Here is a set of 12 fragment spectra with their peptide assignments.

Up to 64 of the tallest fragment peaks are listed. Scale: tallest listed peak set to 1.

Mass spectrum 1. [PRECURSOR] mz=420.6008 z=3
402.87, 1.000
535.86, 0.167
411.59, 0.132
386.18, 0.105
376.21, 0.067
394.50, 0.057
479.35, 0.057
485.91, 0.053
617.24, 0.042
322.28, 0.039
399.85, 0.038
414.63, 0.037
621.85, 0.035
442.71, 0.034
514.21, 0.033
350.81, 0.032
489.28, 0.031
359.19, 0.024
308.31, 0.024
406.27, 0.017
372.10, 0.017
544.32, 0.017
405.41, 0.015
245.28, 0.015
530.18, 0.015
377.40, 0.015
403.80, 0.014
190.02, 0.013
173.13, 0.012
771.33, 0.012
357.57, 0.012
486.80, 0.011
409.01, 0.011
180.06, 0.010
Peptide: (tmt)-HYLGALK(tmt) - almost certain, 98%
Precursor error: +0.2 ppm; Explained intensity: 19%; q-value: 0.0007; Measured neutral mass: 1258.781 Da
Ions assigned: 386.18 [b5++] | 376.21 [y1] | 617.24 [y4] | 322.28 [b3++] | 414.63 [precursor-H2O+++] | 442.71 [b6++] | 350.81 [b4++] | 489.28 [y2] | 359.19 [y1-NH3] | 377.40 [y1 13C]

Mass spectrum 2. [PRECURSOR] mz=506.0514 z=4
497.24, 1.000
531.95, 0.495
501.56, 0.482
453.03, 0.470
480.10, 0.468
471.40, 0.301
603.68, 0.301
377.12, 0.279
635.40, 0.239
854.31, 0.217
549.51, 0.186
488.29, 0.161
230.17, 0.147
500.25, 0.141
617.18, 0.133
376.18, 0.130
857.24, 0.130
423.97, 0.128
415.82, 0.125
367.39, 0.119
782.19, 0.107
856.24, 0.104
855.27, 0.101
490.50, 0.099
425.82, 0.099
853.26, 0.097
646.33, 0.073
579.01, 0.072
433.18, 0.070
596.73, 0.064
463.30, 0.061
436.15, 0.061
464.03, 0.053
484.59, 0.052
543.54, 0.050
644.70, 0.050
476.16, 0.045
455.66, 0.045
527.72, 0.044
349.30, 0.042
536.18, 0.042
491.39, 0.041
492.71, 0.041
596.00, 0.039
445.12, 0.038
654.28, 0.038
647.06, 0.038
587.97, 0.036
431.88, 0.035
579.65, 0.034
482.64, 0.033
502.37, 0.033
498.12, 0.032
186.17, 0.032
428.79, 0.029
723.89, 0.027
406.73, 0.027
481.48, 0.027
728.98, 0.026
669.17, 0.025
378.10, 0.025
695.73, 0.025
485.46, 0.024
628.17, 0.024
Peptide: (tmt)-SQIGNTESELK(tmt)K(tmt) - almost certain, 99%
Precursor error: -0.4 ppm; Explained intensity: 33%; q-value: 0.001; Measured neutral mass: 2020.176 Da
Ions assigned: 531.95 [y5++] | 501.56 [precursor-H2O++++] | 480.10 [b7++] | 471.40 [b7-H2O++] | 488.29 [y4++] | 376.18 [y1] | 423.97 [y3++] | 415.82 [b6++] | 367.39 [y2++] | 853.26 [y11++] | 445.12 [b2] | 647.06 [y7++]

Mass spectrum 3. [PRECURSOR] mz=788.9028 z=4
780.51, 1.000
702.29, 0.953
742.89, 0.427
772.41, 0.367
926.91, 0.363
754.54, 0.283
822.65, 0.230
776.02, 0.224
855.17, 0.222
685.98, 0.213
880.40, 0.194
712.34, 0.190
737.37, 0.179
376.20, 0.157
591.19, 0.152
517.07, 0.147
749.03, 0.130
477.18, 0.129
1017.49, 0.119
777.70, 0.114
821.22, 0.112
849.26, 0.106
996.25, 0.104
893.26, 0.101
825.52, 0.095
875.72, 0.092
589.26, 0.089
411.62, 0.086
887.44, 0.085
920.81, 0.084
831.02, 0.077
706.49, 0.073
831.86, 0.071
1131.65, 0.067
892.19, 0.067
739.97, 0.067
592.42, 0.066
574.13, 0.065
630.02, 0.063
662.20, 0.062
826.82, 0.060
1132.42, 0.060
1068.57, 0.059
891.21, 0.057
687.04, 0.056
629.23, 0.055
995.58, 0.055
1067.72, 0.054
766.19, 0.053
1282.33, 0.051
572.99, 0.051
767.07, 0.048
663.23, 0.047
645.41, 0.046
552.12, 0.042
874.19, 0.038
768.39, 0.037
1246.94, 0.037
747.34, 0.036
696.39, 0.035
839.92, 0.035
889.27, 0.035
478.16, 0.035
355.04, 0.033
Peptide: (tmt)-LEHVLPNPQLLC(cam)C(cam)DNTQNDANTK(tmt) - almost certain, 99%
Precursor error: +0.8 ppm; Explained intensity: 26%; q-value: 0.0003; Measured neutral mass: 3151.582 Da
Ions assigned: 742.89 [b11++] | 822.65 [b12++] | 685.98 [b10++] | 376.20 [y1] | 591.19 [y3] | 517.07 [b7++] | 477.18 [y2] | 1017.49 [b15++] | 821.22 [b5] | 893.26 [b13-H2O++] | 411.62 [b5++] | 1131.65 [b17++] | 574.13 [y3-NH3] | 662.20 [y4] | 891.21 [y6] | 629.23 [b9++] | 478.16 [y2 13C]

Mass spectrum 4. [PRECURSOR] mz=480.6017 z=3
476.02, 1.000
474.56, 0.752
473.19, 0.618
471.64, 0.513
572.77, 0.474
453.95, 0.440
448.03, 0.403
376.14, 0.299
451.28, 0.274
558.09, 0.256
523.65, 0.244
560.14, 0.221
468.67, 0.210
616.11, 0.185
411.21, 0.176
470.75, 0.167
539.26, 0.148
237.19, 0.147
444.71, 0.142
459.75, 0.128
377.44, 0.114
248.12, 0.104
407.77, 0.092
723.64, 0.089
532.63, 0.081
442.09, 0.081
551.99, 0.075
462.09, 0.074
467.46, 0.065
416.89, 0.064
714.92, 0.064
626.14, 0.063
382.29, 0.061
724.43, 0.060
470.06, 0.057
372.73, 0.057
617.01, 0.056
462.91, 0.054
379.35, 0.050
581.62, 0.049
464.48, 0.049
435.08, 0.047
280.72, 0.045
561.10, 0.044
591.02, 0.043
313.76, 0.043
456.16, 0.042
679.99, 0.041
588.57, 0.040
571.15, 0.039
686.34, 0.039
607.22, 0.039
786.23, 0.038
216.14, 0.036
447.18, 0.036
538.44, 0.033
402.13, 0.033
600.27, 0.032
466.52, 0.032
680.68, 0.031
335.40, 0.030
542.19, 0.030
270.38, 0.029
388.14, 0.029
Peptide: (tmt)-NNIDQSYK(tmt) - highly likely, 90%
Precursor error: +0.8 ppm; Explained intensity: 19%; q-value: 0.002; Measured neutral mass: 1438.783 Da
Ions assigned: 474.56 [precursor-H2O+++] | 376.14 [y1] | 451.28 [b6++] | 539.26 [y2] | 407.77 [b5++] | 532.63 [b7++] | 686.34 [b4]

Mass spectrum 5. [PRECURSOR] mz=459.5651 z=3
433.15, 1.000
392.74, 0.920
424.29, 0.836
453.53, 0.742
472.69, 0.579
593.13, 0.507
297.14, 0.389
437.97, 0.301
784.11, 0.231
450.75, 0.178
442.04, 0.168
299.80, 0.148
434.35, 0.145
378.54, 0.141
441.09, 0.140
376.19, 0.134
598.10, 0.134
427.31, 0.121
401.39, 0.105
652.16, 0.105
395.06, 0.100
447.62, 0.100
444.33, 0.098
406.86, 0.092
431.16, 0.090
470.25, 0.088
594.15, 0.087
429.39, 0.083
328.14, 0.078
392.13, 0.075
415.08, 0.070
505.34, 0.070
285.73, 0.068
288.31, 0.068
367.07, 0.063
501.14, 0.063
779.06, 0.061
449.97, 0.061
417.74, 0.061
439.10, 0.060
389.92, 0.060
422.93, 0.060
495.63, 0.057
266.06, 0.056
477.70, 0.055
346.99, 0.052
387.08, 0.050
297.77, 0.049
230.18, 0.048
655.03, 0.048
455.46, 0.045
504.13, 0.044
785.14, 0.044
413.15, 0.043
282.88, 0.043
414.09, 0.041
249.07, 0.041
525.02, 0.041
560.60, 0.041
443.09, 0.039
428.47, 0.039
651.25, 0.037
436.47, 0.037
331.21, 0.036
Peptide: (tmt)-HAC(cam)GEC(cam)GK(tmt) - almost certain, 99%
Precursor error: -0.6 ppm; Explained intensity: 60%; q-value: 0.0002; Measured neutral mass: 1375.673 Da
Ions assigned: 433.15 [y2] | 392.74 [b5++] | 453.53 [precursor-H2O+++] | 472.69 [b6++] | 593.13 [y3] | 297.14 [y3++] | 437.97 [b2] | 784.11 [b5] | 299.80 [b3++] | 434.35 [y2 13C] | 376.19 [y1] | 598.10 [b3] | 470.25 [y6++] | 594.15 [y3 13C] | 328.14 [b4++] | 367.07 [b1] | 501.14 [b7++] | 439.10 [b2 13C] | 655.03 [b4] | 785.14 [b5 13C]

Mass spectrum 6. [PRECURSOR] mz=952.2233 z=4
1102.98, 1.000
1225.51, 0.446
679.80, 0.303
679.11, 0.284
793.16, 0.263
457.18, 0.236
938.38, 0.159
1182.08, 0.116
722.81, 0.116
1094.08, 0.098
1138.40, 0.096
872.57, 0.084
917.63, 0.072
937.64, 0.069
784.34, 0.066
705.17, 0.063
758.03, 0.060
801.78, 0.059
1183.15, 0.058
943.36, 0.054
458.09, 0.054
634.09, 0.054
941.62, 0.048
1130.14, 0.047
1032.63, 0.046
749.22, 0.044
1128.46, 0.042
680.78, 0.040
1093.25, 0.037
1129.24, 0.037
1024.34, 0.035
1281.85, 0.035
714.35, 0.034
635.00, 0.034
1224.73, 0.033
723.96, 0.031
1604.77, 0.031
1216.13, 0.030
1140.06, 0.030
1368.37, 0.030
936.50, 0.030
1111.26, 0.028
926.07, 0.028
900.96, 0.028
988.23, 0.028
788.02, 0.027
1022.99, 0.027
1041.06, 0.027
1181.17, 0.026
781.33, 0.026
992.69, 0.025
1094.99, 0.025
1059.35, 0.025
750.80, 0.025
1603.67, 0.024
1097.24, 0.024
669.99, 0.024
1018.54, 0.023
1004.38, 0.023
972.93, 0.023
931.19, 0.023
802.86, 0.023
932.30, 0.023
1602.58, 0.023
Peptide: (tmt)-NIPGFNNSGNISSAPVTYPSIGAQGVNNTASGNNSR - highly likely, 90%
Precursor error: +0.6 ppm; Explained intensity: 50%; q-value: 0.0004; Measured neutral mass: 3804.864 Da
Ions assigned: 1102.98 [y22++] | 1225.51 [y25++] | 679.80 [b11++] | 457.18 [b2] | 722.81 [b12++] | 1138.40 [y23++] | 872.57 [y18++ or b6] | 705.17 [y7] | 458.09 [b2 13C] | 634.09 [y6] | 1603.67 [b14 13C] | 1004.38 [y20++] | 1602.58 [b14]

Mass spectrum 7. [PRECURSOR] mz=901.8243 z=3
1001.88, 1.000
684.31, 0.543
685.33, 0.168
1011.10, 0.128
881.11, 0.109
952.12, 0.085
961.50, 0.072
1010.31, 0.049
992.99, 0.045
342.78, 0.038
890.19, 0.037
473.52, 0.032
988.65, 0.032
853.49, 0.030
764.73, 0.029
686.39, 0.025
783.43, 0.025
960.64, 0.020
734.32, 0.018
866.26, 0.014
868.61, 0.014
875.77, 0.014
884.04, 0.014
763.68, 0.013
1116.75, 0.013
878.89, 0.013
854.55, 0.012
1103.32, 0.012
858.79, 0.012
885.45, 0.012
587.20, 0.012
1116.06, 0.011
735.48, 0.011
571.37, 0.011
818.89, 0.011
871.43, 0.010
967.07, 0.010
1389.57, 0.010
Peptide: (tmt)-DLLYAQGLGDITDTNTVPGGPK(tmt) - highly likely, 90%
Precursor error: -0.8 ppm; Explained intensity: 71%; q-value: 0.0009; Measured neutral mass: 2702.451 Da
Ions assigned: 1001.88 [b17-H2O++] | 684.31 [y5] | 685.33 [y5 13C] | 952.12 [b16-H2O++] | 1010.31 [b17++] | 342.78 [y5++] | 853.49 [b14++] | 783.43 [y6]

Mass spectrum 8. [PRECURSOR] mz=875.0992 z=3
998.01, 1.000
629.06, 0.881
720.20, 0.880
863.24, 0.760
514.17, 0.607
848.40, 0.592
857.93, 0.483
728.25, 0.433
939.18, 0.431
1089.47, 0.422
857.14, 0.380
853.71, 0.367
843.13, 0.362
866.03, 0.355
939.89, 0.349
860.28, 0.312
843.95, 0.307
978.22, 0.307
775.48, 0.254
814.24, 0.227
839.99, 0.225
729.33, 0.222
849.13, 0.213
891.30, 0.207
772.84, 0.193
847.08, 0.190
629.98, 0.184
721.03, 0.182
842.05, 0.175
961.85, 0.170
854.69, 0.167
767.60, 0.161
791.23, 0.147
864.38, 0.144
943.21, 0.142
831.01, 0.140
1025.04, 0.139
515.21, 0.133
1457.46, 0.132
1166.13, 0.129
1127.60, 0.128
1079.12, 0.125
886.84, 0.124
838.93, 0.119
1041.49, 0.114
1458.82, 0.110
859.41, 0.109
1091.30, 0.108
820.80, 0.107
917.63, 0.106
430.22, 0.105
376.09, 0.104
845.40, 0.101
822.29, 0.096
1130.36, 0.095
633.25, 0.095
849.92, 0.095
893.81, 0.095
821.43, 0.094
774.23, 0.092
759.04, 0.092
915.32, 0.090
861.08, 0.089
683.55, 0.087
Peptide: (tmt)-SLPENGDFPATVSTSYVDPNQR - almost certain, 99%
Precursor error: -0.3 ppm; Explained intensity: 38%; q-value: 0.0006; Measured neutral mass: 2622.276 Da
Ions assigned: 998.01 [b17++] | 629.06 [y5] | 720.20 [b12-H2O++] | 514.17 [y4] | 857.93 [b15-H2O++] | 728.25 [y6] | 1089.47 [b8] | 978.22 [y8] | 891.30 [y7] | 772.84 [b13++] | 629.98 [y5 13C] | 515.21 [y4 13C] | 430.22 [b2] | 633.25 [y11++]

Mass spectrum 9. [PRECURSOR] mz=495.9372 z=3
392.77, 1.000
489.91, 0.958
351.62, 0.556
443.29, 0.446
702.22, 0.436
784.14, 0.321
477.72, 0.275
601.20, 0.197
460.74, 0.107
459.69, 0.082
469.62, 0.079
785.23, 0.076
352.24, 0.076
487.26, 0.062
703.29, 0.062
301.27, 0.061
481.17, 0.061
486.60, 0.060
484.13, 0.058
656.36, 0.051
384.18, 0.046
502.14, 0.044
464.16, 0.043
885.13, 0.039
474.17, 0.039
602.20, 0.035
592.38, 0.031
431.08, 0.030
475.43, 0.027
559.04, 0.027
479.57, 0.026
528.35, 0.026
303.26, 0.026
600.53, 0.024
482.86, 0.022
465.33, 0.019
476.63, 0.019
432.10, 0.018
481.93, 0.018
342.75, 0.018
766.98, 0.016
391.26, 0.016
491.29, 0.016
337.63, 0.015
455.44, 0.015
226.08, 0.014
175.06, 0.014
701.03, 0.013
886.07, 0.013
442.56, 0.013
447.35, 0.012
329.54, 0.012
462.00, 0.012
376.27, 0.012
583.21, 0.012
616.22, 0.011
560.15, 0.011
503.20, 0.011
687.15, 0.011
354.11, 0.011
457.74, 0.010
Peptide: (tmt)-SGGAVTPQQQQR - almost certain, 99%
Precursor error: -0.0 ppm; Explained intensity: 74%; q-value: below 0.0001; Measured neutral mass: 1484.790 Da
Ions assigned: 392.77 [y6++] | 489.91 [precursor-H2O+++] | 351.62 [b6++] | 443.29 [y7++] | 702.22 [b6] | 784.14 [y6] | 601.20 [b5] | 785.23 [y6 13C] | 703.29 [b6 13C] | 656.36 [b11++] | 502.14 [b4] | 464.16 [b8++] | 474.17 [a4] | 602.20 [b5 13C] | 592.38 [b10++] | 559.04 [y4] | 560.15 [y4 13C] | 503.20 [b4 13C]

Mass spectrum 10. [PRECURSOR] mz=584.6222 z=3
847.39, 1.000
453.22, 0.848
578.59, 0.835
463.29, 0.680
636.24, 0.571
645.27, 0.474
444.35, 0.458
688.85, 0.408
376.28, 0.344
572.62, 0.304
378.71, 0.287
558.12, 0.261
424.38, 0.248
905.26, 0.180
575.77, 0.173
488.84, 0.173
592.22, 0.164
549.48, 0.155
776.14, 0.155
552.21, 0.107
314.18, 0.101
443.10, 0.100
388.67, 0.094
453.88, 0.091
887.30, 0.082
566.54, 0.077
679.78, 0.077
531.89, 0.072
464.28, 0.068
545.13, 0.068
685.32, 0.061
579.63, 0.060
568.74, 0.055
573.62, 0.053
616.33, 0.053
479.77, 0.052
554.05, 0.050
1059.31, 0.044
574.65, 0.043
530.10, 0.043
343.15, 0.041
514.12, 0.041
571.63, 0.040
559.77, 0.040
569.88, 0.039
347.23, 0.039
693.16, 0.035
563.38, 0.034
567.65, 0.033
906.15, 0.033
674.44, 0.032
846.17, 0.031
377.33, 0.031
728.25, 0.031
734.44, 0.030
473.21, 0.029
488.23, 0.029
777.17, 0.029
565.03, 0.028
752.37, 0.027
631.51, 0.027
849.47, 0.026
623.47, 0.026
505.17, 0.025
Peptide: (tmt)-ADEAC(cam)APDTESK(tmt) - almost certain, 99%
Precursor error: -0.1 ppm; Explained intensity: 70%; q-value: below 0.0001; Measured neutral mass: 1750.845 Da
Ions assigned: 847.39 [b6] | 453.22 [y6++] | 578.59 [precursor-H2O+++] | 463.29 [y2] | 636.24 [b10-H2O++] | 645.27 [b10++] | 444.35 [y6-H2O++] | 688.85 [b11++] | 376.28 [y1] | 424.38 [b6++] | 905.26 [y6] | 488.84 [y7++] | 592.22 [y3] | 776.14 [b5] | 388.67 [b5++] | 464.28 [y2 13C] | 545.13 [b3] | 568.74 [y8++] | 616.33 [b4] | 1059.31 [b8] | 906.15 [y6 13C] | 377.33 [y1 13C] | 777.17 [b5 13C]

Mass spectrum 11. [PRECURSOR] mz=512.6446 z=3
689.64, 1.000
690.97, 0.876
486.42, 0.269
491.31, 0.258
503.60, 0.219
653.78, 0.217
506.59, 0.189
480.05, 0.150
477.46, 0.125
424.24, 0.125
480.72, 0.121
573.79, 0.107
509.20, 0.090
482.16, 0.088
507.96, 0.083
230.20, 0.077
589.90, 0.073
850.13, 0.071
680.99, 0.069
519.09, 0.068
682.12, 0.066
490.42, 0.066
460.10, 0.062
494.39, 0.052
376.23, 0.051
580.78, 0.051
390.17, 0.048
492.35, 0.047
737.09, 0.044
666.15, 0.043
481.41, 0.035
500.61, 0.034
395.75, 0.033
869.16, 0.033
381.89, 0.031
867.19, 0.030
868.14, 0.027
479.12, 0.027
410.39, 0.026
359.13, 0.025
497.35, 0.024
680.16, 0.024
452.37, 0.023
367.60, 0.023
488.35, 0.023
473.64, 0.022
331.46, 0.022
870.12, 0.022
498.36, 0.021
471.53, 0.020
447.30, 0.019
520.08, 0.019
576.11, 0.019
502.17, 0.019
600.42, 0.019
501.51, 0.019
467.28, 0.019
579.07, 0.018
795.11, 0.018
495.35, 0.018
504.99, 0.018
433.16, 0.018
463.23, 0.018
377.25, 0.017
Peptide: (tmt)-C(cam)EGIGGK(tmt)K(tmt) - almost certain, 99%
Precursor error: +0.6 ppm; Explained intensity: 38%; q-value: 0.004; Measured neutral mass: 1534.912 Da
Ions assigned: 689.64 [b4] | 491.31 [a2] | 506.59 [precursor-H2O+++] | 424.24 [y4++] | 480.72 [y5++] | 573.79 [y7++] | 509.20 [y6++] | 519.09 [b2] | 376.23 [y1] | 580.78 [b7++] | 390.17 [b1] | 520.08 [b2 13C] | 377.25 [y1 13C]

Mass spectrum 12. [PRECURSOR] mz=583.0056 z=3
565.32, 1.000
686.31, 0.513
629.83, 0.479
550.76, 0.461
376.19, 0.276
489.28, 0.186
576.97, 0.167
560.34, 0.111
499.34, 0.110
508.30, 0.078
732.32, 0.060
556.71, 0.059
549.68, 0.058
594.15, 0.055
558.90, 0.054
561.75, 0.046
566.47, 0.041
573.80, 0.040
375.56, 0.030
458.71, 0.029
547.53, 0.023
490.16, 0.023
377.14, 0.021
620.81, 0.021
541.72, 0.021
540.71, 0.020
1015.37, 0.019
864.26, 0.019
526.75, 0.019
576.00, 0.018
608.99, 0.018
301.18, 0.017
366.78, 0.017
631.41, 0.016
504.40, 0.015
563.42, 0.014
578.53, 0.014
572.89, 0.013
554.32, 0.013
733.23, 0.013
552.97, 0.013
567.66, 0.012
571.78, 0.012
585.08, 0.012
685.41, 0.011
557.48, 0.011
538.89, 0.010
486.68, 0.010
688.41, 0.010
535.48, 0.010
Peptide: (tmt)-GEPTSNTVTAAIK(tmt) - almost certain, 99%
Precursor error: +1.2 ppm; Explained intensity: 51%; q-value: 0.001; Measured neutral mass: 1745.995 Da
Ions assigned: 686.31 [b12++] | 629.83 [b11++] | 376.19 [y1] | 489.28 [y2] | 576.97 [precursor-H2O+++] | 560.34 [y3] | 499.34 [b8-H2O++] | 508.30 [b8++] | 732.32 [y5] | 549.68 [b9-H2O++] | 594.15 [b10++] | 458.71 [b7++] | 490.16 [y2 13C] | 377.14 [y1 13C] | 620.81 [b11-H2O++] | 733.23 [y5 13C]

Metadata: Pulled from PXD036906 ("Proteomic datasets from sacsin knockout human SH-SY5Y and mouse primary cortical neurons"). Sample source (organism): Mus musculus. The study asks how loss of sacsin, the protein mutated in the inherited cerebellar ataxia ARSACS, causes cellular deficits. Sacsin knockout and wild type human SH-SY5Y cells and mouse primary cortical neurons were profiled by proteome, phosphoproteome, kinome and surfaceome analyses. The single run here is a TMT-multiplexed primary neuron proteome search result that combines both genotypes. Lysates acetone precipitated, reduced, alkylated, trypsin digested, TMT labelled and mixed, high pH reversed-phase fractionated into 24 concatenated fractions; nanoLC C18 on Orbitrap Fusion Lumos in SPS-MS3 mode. The proteins were cleaved with trypsin. Fragmentation was carried out by CID. Fragment m/z values are accurate only to about 0.5.